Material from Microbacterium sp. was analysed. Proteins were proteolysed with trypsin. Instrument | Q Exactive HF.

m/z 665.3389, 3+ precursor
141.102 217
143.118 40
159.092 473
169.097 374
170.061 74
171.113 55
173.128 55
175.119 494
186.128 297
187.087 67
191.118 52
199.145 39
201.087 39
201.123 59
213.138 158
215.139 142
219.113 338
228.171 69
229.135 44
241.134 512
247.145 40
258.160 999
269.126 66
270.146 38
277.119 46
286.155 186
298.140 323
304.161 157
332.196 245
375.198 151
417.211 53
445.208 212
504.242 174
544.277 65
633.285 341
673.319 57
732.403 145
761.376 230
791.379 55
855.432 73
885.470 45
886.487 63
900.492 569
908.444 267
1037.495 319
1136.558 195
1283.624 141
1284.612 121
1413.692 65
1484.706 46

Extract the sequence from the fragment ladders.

Charge 3+ and m/z 665.3389 put the neutral mass of the precursor at 1992.995 Da.

The y-ion series, read from the C-terminus, with a start of 19.018 (water plus a proton):
y1 175.119: +156.101 = R
y2 304.161: +129.042 = E
y3 375.198: +71.037 = A
y4 504.242: +129.044 = E
y5 633.285: +129.043 = E
y6 761.376: +128.091 = K
y7 908.444: +147.068 = F
y8 1037.495: +129.051 = E
y9 1136.558: +99.063 = V
y10 1283.624: +147.066 = F
End of the y ladder to MH+: 710.38 = a stretch that the mass alone does not identify

Result: [710.38]FVEFKEEAER, incomplete where a mass is shown.

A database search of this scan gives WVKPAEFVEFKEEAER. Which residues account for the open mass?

The gap of 710.38 is WVKPAE, calculated 710.375.
The peptide's calculated mass is 1992.995 Da.

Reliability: 0.99
Explained peaks: y1 175.119, y2 304.161, y3 375.198, y4 504.242, y5 633.285, y6 761.376, y7 908.444, y8 1037.495, y9 1136.558, y10 1283.624, b2 286.155, b4-H2O²⁺ 247.145, a2 258.160, PA-CO internal 141.102, PA internal 169.097, AE internal 201.087, VK internal 228.171, EF internal 277.119, PAE internal 298.140, PAEF internal 445.208, PAEFV internal 544.277, PAEFVE internal 673.319, imm. W 159.092